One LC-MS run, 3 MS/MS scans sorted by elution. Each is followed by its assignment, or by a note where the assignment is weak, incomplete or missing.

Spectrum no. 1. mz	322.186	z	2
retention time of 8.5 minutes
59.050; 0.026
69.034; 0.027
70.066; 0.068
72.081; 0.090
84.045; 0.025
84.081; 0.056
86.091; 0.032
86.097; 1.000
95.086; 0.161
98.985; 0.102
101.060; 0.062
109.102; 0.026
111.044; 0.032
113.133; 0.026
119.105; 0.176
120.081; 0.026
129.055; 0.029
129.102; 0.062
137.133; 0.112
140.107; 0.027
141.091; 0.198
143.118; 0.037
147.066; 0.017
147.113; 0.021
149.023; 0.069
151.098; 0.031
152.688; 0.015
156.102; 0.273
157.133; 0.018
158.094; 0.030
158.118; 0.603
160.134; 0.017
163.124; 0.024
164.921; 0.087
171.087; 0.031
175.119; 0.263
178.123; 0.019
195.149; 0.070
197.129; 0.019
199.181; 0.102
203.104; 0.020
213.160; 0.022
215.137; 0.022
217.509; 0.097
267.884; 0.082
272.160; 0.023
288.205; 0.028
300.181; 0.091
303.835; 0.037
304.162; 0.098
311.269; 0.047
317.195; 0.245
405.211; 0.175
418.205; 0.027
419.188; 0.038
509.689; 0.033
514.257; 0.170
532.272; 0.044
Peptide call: not identified
Precursor neutral mass: 642.357 Da

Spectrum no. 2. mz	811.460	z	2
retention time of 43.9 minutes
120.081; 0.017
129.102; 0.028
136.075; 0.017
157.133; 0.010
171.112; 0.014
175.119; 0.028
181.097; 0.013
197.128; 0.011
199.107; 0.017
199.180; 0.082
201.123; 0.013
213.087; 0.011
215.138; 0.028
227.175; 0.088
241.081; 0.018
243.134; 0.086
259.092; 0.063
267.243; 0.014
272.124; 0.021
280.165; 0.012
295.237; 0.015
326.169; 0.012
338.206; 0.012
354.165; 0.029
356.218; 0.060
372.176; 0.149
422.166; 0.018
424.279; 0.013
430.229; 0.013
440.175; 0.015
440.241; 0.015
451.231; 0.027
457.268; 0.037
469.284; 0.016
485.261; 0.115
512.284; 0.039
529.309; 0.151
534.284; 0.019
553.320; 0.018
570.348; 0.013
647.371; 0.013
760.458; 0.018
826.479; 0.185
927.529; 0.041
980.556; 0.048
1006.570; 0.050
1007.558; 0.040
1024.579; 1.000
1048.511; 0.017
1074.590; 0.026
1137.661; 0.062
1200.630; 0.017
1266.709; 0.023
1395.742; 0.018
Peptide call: ILEELPTPTVPGSLR
Assignment confidence: 99%
Not ruled out: none close
Calculated monoisotopic mass: 1620.9087 Da | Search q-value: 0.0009 | Precursor neutral mass: 1620.905 Da
Fragment matches:
ion	m/z
y1	175.119
y5	529.309
y8	826.479
y9	927.529
y10	1024.579
y11	1137.661
y12	1266.709
y13	1395.742
b2	227.175
b3	356.218
b4	485.261
y5-NH3	512.284
y10-H2O	1006.570
y10-NH3	1007.558
b3-H2O	338.206
a2	199.180
a4	457.268
int. PT-CO	171.112
int. PT-H2O	181.097
int. VP	197.128
int. PT	199.107
int. TV	201.123
int. LE-CO	215.138
int. EE-H2O	241.081
int. LE	243.134
int. EE	259.092
int. LEE-H2O	354.165
int. LEE	372.176

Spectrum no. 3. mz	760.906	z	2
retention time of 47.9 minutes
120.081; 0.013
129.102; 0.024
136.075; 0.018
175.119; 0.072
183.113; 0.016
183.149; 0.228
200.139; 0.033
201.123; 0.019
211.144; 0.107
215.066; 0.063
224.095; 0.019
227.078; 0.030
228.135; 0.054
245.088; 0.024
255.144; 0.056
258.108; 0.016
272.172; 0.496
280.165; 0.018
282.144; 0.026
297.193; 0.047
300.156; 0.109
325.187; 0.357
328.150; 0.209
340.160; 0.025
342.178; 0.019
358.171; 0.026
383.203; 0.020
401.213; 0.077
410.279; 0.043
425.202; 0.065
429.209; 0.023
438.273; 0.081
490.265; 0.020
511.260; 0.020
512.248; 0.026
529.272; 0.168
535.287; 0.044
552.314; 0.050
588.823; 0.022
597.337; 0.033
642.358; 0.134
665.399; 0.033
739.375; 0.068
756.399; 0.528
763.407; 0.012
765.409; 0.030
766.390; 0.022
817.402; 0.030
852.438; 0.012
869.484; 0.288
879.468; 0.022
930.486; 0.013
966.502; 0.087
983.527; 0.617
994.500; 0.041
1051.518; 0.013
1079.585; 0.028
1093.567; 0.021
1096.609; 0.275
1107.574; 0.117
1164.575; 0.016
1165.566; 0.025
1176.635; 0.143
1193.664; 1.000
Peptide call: [+42.0106]-GDLPLNINIQEPR
Assignment confidence: 99%
Not ruled out: none close
Calculated monoisotopic mass: 1519.7995 Da | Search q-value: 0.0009 | Precursor neutral mass: 1519.797 Da
Fragment matches:
ion	m/z
y1	175.119
y2	272.172
y3	401.213
y4	529.272
y5	642.358
y6	756.399
y7	869.484
y8	983.527
y9	1096.609
y10	1193.664
y10++	597.337
b2	215.066
b3	328.150
b4	425.202
b7	765.409
y2-NH3	255.144
y3-H2O	383.203
y4-H2O	511.260
y4-NH3	512.248
y6-NH3	739.375
y8-NH3	966.502
y9-NH3	1079.585
y10-NH3	1176.635
y10-NH3++	588.823
a3	300.156
int. LP-CO	183.149
int. LN-CO	200.139
int. LP	211.144
int. LN	228.135
int. QE	258.108
int. PLN	325.187
int. NIN	342.178
int. LPLN	438.273
int. PLNIN	552.314
int. PLNINI	665.399

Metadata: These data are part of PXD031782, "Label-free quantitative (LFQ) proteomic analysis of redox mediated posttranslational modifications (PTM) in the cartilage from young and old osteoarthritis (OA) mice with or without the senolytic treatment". Sample organism: Mus musculus. Experimental condition: strain: C57BL/6; material: knee joint cartilage; health: osteoarthritis (anterior cruciate ligament transection). Protease used: trypsin. Mass spectrometer: Q Exactive HF.